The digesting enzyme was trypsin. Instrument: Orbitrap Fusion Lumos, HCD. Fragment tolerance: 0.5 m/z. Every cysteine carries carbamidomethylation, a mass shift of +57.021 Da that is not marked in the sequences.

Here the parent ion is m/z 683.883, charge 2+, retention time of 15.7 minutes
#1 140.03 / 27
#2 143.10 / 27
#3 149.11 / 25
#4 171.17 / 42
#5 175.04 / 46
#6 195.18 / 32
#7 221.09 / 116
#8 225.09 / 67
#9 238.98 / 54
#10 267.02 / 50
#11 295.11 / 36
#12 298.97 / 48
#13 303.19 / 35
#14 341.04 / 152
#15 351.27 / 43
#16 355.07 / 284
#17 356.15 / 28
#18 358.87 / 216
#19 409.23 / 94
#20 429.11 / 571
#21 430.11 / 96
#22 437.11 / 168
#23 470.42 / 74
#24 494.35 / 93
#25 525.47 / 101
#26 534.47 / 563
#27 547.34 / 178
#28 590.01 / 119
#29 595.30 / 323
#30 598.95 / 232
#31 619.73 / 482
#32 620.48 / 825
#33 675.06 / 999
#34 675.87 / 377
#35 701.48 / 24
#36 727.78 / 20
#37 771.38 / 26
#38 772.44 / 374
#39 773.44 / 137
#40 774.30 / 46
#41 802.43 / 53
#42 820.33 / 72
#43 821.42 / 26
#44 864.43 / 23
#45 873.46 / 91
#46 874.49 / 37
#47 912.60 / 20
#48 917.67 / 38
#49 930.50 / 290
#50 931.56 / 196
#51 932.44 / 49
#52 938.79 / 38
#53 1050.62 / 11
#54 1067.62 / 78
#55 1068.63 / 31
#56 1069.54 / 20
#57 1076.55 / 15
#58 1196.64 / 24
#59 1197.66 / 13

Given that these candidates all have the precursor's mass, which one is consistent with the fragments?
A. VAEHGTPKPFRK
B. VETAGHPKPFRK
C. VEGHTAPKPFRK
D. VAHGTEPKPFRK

Answer: A (VAEHGTPKPFRK).

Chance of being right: 99%
Interpreted peaks: 143.10 a2; 171.17 b2; 303.19 y2; 409.23 a4; 437.11 b4; 494.35 b5; 525.47 y9-H2O^2; 534.47 y9^2; 547.34 y4; 590.01 y10-H2O^2; 595.30 b6; 598.95 y10^2; 675.06 parent-H2O^2; 772.44 y6; 773.44 y6 iso1; 802.43 b8-H2O; 820.33 b8; 821.42 b8 iso1; 873.46 y7; 874.49 y7 iso1; 912.60 y8-H2O; 930.50 y8; 931.56 y8 iso1; 1050.62 y9-NH3; 1067.62 y9; 1068.63 y9 iso1; 1196.64 y10; 1197.66 y10 iso1